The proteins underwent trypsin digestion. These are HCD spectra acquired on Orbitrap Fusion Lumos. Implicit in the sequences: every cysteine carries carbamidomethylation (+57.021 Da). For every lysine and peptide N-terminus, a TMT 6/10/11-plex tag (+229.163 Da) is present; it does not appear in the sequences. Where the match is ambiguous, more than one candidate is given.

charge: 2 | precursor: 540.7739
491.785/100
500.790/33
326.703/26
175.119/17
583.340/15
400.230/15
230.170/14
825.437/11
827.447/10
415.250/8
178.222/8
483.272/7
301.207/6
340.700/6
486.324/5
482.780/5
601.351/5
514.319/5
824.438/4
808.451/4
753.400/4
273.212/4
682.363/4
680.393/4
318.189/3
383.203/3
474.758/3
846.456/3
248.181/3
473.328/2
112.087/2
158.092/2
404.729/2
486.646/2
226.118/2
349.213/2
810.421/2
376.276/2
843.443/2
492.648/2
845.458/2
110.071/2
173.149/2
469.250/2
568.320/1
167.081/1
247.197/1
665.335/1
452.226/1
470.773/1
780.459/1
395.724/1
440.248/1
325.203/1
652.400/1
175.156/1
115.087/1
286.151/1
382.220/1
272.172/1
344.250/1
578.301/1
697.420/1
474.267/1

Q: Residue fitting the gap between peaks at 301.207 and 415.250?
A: The residue mass of asparagine (N) is 114.043, which matches the gap of 114.043.

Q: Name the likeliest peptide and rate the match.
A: ANVS(ph)PQR
Confidence: firm, 99%
Other contenders: none in contention

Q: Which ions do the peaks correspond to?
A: 175.119 [y1+ +R], 400.230 [y3+ +PQ], 301.207 [b1+ +A], 415.250 [b2+ +N], 514.319 [b3+ +V], 158.092 [y1-NH3+], 286.151 [y2-NH3+], 382.220 [y3-H2O+], 383.203 [y3-NH3+], 469.250 [y4-H3PO4+], 568.320 [y5-H3PO4+], 682.363 [y6-H3PO4+], 583.340 [b4-H3PO4+], 680.393 [b5-H3PO4+], 808.451 [b6-H3PO4+], 273.212 [a1+], 486.324 [a3+], 491.785 [precursor-H3PO4++], 226.118 [int PQ], 112.087 [Imm-R-NH3], 230.170 [cleaved tag]

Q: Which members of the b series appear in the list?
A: b1, b2 and b3.

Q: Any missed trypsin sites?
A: No missed sites.

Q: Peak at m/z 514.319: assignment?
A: What appears at m/z 514.319 is b3+, namely the first 3 residues (ANV), charge 1+.